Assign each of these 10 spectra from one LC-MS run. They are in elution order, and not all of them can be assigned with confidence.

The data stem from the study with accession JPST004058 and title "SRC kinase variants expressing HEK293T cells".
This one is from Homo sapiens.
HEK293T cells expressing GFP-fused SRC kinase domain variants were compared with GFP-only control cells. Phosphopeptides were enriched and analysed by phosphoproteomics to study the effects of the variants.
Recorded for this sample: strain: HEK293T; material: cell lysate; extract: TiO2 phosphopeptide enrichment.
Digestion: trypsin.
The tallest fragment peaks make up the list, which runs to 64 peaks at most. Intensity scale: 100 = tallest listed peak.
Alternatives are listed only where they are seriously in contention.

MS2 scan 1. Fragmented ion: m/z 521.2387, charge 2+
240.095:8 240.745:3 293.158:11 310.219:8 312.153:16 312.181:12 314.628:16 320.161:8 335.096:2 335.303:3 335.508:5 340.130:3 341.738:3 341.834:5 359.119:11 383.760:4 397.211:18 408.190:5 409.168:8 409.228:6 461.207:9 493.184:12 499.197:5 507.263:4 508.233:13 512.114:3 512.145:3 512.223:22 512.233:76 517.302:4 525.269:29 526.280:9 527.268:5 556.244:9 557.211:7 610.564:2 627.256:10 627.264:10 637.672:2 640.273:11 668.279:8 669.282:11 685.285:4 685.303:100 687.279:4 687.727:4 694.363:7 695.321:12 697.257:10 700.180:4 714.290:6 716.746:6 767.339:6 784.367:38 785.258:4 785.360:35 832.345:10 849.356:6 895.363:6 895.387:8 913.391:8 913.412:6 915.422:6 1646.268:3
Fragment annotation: 397.211 (y3+ +SYK), 525.269 (y4+ +Q), 685.303 (y5+ +C(+57.02)), 784.367 (y6+ +V), 913.412 (y7+ +E), 895.363 (b7+), 507.263 (y4-H2O+), 508.233 (y4-NH3+), 668.279 (y5-NH3+), 767.339 (y6-NH3+), 895.387 (y7-H2O+), 240.095 (b2-H2O+), 499.197 (b4-H2O+), 627.256 (b5-H2O+), 714.290 (b6-H2O+), 512.233 (precursor-H2O++)
Potential peptides:
  QEVC(+57.02)QSYK, 99%

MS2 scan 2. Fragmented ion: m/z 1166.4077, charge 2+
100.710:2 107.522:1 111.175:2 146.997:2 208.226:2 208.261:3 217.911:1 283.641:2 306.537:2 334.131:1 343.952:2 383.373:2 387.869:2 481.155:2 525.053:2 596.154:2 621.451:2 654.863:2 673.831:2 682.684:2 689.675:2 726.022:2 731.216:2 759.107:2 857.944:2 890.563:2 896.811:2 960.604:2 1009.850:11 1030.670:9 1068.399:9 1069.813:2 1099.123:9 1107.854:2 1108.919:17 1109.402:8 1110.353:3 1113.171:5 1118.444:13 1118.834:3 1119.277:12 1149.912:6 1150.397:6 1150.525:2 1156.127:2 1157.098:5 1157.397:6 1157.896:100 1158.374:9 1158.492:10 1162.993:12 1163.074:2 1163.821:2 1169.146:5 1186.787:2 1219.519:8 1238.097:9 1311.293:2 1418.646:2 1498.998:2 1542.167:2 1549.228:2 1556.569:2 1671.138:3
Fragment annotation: none made
Potential peptides: unassigned

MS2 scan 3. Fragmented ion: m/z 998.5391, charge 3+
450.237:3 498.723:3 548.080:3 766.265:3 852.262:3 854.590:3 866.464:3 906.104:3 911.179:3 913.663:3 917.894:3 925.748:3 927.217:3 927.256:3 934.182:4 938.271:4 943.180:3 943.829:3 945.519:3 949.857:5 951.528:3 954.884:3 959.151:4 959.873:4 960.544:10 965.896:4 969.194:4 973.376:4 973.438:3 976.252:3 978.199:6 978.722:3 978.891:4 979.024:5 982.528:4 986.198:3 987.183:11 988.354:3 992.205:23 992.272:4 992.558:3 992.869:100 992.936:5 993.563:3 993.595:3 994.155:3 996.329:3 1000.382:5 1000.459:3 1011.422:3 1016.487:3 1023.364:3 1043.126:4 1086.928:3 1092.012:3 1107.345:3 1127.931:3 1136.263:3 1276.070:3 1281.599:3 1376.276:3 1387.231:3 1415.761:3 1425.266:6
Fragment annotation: none made
Potential peptides: not identified

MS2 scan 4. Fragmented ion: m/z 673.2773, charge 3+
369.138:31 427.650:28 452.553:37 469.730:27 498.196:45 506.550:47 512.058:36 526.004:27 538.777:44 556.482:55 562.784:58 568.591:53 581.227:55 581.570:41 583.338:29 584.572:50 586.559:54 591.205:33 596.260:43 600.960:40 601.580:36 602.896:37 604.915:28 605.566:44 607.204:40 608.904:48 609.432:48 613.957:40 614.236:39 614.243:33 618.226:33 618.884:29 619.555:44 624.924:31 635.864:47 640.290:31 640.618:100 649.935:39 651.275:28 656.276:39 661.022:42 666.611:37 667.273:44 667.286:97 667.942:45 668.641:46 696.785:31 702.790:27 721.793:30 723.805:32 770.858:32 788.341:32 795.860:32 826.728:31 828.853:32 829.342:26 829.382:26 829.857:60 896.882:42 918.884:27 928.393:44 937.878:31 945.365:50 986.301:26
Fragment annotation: none made
Potential peptides: unassigned

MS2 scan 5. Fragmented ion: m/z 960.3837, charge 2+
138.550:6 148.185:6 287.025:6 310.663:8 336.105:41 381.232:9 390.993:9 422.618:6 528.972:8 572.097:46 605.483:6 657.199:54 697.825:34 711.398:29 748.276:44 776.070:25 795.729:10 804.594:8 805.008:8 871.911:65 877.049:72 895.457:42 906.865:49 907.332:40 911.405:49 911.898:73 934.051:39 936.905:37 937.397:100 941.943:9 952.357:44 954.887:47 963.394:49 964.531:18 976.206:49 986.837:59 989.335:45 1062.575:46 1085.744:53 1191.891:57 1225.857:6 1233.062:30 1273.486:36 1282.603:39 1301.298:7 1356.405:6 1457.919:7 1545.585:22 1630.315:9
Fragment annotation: none made
Potential peptides: no peptide assigned

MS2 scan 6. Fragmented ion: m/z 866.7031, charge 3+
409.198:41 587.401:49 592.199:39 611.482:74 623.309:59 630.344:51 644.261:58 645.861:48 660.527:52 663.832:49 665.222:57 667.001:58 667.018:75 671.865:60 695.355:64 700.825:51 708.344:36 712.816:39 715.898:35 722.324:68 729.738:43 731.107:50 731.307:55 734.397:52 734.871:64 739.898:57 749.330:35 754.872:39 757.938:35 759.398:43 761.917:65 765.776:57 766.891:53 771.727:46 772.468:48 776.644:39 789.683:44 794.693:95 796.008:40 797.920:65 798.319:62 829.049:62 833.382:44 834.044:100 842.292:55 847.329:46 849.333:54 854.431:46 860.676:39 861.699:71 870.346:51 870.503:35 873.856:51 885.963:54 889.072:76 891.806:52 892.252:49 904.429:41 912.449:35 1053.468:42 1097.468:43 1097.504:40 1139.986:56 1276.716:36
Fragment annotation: 772.468 (y7+), 695.355 (y14++), 854.431 (y17++ +NGF), 1139.986 (y22++), 834.044 (precursor-H3PO4+++)
Potential peptides:
  FGDSS(+79.97)DSDNGFSSTGSTPAKPTVEK, 15%
  FGDSSDS(+79.97)DNGFSSTGSTPAKPTVEK, 10%
  FGDS(+79.97)SDSDNGFSSTGSTPAKPTVEK, 10%
  FGDSSDSDNGFSSTGST(+79.97)PAKPTVEK, 5%

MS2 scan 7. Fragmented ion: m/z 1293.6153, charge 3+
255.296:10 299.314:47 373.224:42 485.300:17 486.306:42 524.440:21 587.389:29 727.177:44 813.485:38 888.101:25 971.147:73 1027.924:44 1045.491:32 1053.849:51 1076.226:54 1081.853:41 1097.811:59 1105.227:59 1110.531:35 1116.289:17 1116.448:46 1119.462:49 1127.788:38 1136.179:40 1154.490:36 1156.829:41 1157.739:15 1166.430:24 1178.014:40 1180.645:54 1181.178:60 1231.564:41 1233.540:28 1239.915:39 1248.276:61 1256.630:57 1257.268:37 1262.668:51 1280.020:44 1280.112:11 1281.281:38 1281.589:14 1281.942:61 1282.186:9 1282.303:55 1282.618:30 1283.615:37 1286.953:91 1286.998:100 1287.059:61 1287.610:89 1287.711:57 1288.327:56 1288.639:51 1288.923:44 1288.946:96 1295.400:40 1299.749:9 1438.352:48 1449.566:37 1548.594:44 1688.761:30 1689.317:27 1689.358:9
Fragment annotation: none made
Potential peptides: unidentified

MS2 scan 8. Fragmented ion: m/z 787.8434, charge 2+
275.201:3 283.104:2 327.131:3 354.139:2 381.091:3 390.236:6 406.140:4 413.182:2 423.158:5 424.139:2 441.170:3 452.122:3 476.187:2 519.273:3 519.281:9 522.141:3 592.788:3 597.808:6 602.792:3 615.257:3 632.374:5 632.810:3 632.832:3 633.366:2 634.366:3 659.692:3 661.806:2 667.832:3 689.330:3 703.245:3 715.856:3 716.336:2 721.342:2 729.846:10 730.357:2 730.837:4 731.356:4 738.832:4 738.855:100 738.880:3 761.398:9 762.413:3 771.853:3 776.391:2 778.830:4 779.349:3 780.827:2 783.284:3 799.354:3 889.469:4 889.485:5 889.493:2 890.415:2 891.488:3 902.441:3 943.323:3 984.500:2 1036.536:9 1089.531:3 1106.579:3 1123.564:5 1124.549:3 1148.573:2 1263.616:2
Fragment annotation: none made
Potential peptides: no confident match

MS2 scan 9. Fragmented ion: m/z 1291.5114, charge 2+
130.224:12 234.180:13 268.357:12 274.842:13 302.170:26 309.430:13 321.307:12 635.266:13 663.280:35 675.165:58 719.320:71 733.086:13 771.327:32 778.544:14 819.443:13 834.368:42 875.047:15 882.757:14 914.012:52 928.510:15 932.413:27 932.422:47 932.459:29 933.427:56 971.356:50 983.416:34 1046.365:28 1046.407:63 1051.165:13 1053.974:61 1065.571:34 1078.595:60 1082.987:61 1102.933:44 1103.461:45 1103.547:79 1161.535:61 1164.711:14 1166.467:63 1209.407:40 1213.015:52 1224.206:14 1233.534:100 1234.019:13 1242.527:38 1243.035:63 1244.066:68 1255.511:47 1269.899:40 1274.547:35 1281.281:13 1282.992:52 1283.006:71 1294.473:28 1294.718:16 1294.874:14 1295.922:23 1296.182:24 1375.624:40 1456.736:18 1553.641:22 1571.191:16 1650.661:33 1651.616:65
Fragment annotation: none made
Potential peptides: no confident match

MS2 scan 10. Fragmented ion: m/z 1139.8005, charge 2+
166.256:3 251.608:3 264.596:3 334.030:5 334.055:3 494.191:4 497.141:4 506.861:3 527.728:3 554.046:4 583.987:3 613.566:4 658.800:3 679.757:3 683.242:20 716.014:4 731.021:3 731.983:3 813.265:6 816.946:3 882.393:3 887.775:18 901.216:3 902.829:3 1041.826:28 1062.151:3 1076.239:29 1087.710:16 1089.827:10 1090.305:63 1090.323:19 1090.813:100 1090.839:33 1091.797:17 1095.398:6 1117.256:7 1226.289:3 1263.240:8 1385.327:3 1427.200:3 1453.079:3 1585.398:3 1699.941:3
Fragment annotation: none made
Potential peptides: not identified